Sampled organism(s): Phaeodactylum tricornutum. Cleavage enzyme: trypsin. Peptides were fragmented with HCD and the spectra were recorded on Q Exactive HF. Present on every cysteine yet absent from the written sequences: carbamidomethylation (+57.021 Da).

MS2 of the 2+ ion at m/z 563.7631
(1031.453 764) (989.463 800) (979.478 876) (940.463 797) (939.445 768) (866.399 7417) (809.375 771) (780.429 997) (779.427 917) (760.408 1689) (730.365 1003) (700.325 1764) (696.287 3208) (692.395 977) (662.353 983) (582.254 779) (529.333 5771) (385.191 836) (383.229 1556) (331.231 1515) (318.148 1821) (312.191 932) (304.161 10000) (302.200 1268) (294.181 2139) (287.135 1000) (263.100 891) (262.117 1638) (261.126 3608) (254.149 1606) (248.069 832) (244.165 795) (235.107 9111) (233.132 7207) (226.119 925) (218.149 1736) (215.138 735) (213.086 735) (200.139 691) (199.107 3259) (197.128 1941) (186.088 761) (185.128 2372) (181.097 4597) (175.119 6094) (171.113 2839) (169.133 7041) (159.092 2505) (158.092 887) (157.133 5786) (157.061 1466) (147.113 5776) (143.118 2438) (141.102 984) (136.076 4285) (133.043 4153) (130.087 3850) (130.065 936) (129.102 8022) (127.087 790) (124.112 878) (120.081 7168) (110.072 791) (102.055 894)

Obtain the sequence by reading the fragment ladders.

The precursor's neutral mass is 1125.512 Da, given m/z 563.7631 and charge 2+.

y ladder (C-terminus first), start = water + proton (19.018):
y1 175.119: +156.101 = R
y2 304.161: +129.042 = E
y4 582.254: +278.093 = possibly D + Y, or F + M, or M + M(+15.99)
y5 696.287: +114.033 = N
y6 809.375: +113.088 = L/I
y7 866.399: +57.024 = G
y8 979.478: +113.079 = L/I
The gap from the last y ion to the whole peptide (MH+) is 147.04, which corresponds to M(+15.99)

From the N-terminus, the b series, with one proton (1.007) as its origin:
b2 261.126: +260.119 = possibly L/I + M(+15.99), or P + Y
b3 318.148: +57.022 = G

The steps fix M[Oxidation]LGLN[278.093 Da]ER, where a mass stands for residues that they leave open. L = Leu or Ile.

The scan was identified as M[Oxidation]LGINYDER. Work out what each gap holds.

278.093 Da is YD, whose residues add up to 278.090.
Calculated mass 1125.512 Da; observed 1125.512 Da.

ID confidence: high
Fragment assignments: 102.055 -> imm. E | 136.076 -> imm. Y | 158.092 -> y1-NH3 | 175.119 -> y1 | 197.128 -> b2-CH4SO | 233.132 -> a2 | 254.149 -> b3-CH4SO | 261.126 -> b2 | 287.135 -> y2-NH3 | 304.161 -> y2 | 318.148 -> b3 | 582.254 -> y4 | 696.287 -> y5 | 809.375 -> y6 | 866.399 -> y7 | 979.478 -> y8